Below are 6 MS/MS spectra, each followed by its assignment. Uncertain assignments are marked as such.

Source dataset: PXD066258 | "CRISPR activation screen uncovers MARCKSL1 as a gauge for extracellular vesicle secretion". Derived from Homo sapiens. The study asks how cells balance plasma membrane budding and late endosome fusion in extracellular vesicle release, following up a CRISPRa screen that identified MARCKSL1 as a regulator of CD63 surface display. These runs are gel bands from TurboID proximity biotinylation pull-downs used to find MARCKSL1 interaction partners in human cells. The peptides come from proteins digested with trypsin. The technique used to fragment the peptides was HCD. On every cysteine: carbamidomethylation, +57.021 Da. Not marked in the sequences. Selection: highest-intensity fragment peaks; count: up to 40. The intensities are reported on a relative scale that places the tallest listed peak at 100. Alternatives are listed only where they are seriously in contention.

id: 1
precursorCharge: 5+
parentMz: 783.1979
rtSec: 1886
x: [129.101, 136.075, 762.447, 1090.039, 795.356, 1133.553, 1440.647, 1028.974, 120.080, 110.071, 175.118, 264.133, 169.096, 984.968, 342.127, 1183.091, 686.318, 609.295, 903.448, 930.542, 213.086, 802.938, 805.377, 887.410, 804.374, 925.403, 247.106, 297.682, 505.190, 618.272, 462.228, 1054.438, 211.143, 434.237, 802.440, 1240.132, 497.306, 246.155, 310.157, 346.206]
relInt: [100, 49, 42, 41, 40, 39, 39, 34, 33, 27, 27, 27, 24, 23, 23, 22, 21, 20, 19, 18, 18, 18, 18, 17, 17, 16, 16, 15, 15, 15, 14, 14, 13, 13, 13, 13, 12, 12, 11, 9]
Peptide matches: {"ASKPLPPAPAPDEYLVSPITGEKIPASK[+226.0776]MQEHMR": "very low, 35%"}
Peak assignments: y1+ at 175.118, y10+ at 1440.647, y15++ at 984.968, y17++ at 1090.039, y18++ at 1133.553, y19++ at 1183.091, b5+ at 497.306, b6++ at 297.682, b7++ at 346.206, b8+ at 762.447, b10+ at 930.542, internal PDE at 342.127, internal PPAPA at 434.237, internal PDEY at 505.190, internal PDEYL at 618.272, Imm-H at 110.071, Imm-Y at 136.075

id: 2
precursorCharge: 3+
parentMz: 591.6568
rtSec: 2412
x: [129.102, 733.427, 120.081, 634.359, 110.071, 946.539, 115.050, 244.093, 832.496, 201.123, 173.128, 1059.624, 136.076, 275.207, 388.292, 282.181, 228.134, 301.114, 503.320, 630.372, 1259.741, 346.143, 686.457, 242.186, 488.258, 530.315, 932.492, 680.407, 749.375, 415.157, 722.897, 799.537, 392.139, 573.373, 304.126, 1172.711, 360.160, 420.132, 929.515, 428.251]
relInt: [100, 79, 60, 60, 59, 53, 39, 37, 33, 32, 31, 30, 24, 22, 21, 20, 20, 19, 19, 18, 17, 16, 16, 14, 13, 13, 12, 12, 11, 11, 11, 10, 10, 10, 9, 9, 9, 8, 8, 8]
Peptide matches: {"GGGN[+0.9840]QVSLLNVVMDLKK": "moderate, 70%", "GGGNQ[+0.9840]VSLLNVVMDLKK": "very low, 20%"}
The fragments leave the site open.
Source protein: Chromodomain-helicase-DNA-binding protein 4 (CHD4, Q14839)
Peak assignments under the best match: y2+ at 275.207, y3+ at 388.292, y4+ at 503.320, y5+ at 634.359, y6+ at 733.427, y7+ at 832.496, y8+ at 946.539, y9+ at 1059.624, y9++ at 530.315, y10+ at 1172.711, y11+ at 1259.741, y11++ at 630.372, b2+ at 115.050, b5+ at 415.157, y1-H2O+ at 129.102, y8-NH3+ at 929.515, internal SL-CO at 173.128, internal SL at 201.123, internal QV at 228.134, internal LK at 242.186, internal N[+0.9840]Q at 244.093, internal GN[+0.9840]Q at 301.114, internal VMD at 346.143, internal MDL at 360.160, internal QVSL at 428.251

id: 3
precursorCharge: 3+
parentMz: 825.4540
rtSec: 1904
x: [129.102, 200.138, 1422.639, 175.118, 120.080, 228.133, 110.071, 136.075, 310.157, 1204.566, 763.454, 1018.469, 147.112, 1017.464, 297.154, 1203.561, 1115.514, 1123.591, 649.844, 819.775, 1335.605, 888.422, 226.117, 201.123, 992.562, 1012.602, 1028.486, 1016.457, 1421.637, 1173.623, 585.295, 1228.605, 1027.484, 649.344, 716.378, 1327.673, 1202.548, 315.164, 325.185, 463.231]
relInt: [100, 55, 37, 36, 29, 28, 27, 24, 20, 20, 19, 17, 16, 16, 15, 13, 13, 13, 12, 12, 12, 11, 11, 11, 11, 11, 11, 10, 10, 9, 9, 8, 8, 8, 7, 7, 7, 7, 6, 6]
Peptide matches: {"ITDRNLINATNAALQTPLHVAAR picked at isotope +1": "very low, 30%", "ITDRN[+0.9840]LINATNAALQTPLHVAAR": "very low, 10%", "ITDRNLIN[+0.9840]ATNAALQTPLHVAAR": "very low, 5%", "ITDRNLINATN[+0.9840]AALQTPLHVAAR": "very low, 5%"}
Peak assignments under the best match: y1+ at 175.118, y7+ at 763.454, y9+ at 992.562, b12++ at 649.344, Imm-H at 110.071, b12++ 13C at 649.844

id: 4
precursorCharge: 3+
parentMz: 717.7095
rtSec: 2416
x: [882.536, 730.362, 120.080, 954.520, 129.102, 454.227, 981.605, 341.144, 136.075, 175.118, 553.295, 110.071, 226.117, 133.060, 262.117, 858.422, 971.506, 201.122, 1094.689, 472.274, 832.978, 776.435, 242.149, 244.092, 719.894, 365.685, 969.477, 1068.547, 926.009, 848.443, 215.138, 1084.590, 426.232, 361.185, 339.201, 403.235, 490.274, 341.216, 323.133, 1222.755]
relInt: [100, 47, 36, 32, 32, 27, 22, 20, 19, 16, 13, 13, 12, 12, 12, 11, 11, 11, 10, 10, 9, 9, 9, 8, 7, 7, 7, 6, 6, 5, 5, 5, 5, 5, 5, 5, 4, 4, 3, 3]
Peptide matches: no peptide assigned

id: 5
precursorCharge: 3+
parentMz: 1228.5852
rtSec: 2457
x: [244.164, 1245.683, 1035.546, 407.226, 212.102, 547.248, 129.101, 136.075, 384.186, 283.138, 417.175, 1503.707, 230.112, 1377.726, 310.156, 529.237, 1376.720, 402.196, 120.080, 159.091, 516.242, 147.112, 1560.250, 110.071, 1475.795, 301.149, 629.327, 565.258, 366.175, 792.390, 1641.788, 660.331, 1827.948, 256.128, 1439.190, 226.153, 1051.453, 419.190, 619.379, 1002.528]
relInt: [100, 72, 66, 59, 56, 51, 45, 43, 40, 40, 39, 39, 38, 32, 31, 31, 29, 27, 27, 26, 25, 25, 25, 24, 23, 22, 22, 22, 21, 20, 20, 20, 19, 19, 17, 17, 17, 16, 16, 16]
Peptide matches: {"GATATYIEEDDVN[+0.9840]NYSIHDVVMPLPGFDVIYPK": "low, 40%", "GATATYIEEDDVNN[+0.9840]YSIHDVVMPLPGFDVIYPK": "low, 40%"}
The fragments leave the site open.
Peak assignments under the best match: y1+ at 147.112, y2+ at 244.164, y3+ at 407.226, y5+ at 619.379, y9+ at 1035.546, y11+ at 1245.683, y12+ at 1376.720, y13+ at 1475.795, y25++ at 1439.190, y26++ at 1503.707, y27++ at 1560.250, b3+ at 230.112, b4+ at 301.149, b5+ at 402.196, b6+ at 565.258, b10+ at 1051.453, y1-H2O+ at 129.101, y2-H2O+ at 226.153, b3-H2O+ at 212.102, b4-H2O+ at 283.138, b5-H2O+ at 384.186, b6-H2O+ at 547.248, b7-H2O+ at 660.331, internal IHD at 366.175, internal PGFD at 417.175, internal GFDV at 419.190, internal PGFDV at 516.242, internal PGFDVI at 629.327, Imm-H at 110.071, Imm-F at 120.080, Imm-Y at 136.075, y12+ 13C at 1377.726

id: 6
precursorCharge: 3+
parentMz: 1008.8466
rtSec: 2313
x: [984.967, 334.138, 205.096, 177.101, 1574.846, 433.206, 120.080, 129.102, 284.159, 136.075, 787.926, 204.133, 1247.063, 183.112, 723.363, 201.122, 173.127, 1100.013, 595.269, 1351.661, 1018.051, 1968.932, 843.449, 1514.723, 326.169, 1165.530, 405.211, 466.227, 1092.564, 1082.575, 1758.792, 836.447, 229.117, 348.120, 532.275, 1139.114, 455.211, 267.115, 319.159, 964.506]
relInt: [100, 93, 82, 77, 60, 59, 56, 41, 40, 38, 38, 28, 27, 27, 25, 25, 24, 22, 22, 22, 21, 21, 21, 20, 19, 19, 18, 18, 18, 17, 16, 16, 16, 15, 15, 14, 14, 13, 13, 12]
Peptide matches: {"VTTMDAELEFAIQ[+0.9840]PNTTGKQLFDQVVK": "moderate, 75%", "VTTMDAELEFAIQPNTTGKQLFDQVVK picked at isotope +1": "very low, 10%"}
A deamidated peptide is hard to tell from a heavier isotope of the unmodified one.
Peak assignments under the best match: y3++ at 173.127, y14+ at 1574.846, y14++ at 787.926, y18++ at 1018.051, y19++ at 1082.575, y20++ at 1139.114, b2+ at 201.122, b4+ at 433.206, y1-H2O+ at 129.102, y15-H2O++ at 843.449, b2-H2O+ at 183.112, b3-H2O+ at 284.159, internal TMD at 348.120, Imm-F at 120.080